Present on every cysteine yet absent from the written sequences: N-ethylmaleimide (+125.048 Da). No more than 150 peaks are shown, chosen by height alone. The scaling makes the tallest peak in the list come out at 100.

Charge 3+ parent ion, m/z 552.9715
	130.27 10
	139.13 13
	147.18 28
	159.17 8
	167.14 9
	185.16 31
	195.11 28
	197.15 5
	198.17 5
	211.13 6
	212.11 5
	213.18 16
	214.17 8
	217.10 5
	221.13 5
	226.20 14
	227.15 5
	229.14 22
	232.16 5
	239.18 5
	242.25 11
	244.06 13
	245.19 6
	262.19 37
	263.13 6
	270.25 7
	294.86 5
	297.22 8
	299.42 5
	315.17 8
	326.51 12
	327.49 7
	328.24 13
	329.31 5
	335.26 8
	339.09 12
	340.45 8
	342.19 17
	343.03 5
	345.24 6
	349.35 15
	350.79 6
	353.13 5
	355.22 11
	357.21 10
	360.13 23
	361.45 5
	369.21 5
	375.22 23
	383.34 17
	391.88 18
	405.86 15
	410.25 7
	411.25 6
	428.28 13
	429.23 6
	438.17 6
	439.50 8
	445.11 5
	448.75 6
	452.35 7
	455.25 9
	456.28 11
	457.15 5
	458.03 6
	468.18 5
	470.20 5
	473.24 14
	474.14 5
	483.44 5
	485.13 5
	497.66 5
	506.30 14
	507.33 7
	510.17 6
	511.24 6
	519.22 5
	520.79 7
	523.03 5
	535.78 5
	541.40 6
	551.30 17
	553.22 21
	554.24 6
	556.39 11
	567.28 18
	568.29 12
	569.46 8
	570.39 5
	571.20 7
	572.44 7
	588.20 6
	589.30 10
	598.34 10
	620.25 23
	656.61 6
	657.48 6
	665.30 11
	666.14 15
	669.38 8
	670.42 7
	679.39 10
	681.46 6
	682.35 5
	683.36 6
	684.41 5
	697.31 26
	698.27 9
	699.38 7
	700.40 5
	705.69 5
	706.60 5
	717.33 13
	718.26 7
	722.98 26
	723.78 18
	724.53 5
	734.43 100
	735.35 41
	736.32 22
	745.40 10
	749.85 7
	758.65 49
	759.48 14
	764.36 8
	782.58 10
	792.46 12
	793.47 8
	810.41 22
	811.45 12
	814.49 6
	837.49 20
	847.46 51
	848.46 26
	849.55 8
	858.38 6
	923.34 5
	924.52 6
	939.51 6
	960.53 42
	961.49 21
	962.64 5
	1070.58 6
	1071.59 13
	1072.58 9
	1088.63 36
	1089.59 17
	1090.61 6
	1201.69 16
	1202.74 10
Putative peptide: [+42.0106]-VADKIQLINNMLDK
Estimated confidence: 0.85
Not ruled out: nothing close
Modifications: acetylation on the N-terminus; Monoisotopic mass: 1655.8916 Da; Precursor mass error: +0.6 ppm; Cleavages seen: 13 of 13; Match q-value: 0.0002; Measured neutral mass: 1655.893 Da
Peak assignments: 147.18 [y(1)] | 185.16 [a(2)] | 195.11 [b(2)-H2O] | 213.18 [b(2)] | 262.19 [y(2)] | 328.24 [b(3)] | 349.35 [b(6)++] | 357.21 [y(3)-H2O] | 375.22 [y(3)] | 405.86 [b(7)++] | 428.28 [a(4)] | 456.28 [b(4)] | 506.30 [y(4)] | 620.25 [y(5)] | 665.30 [y(11)++] | 669.38 [a(6)] | 679.39 [b(6)-H2O] | 697.31 [b(6)] | 698.27 [b(6) M+1] | 717.33 [y(6)-NH3] | 718.26 [y(6)-NH3 M+1] | 722.98 [y(12)++] | 734.43 [y(6)] | 735.35 [y(6) M+1] | 758.65 [y(13)++] | 792.46 [b(7)-H2O] | 810.41 [b(7)] | 811.45 [b(7) M+1] | 847.46 [y(7)] | 848.46 [y(7) M+1] | 960.53 [y(8)] | 961.49 [y(8) M+1] | 1071.59 [y(9)-NH3] | 1072.58 [y(9)-NH3 M+1] | 1088.63 [y(9)] | 1089.59 [y(9) M+1] | 1201.69 [y(10)] | 1202.74 [y(10) M+1]

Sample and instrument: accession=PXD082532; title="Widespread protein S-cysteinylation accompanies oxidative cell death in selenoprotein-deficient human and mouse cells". The study covers Homo sapiens and Mus musculus. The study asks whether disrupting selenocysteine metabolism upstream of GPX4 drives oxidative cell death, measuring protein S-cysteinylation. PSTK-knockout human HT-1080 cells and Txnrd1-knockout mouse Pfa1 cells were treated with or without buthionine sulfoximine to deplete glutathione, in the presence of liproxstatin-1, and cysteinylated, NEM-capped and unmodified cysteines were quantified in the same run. The sample: extract: in-gel tryptic digest. Proteins were subjected to digestion with trypsin. Spectra were acquired by HCD fragmentation; the instrument was Orbitrap Fusion Lumos. The fragment scans are low resolution (about ±0.5 m/z).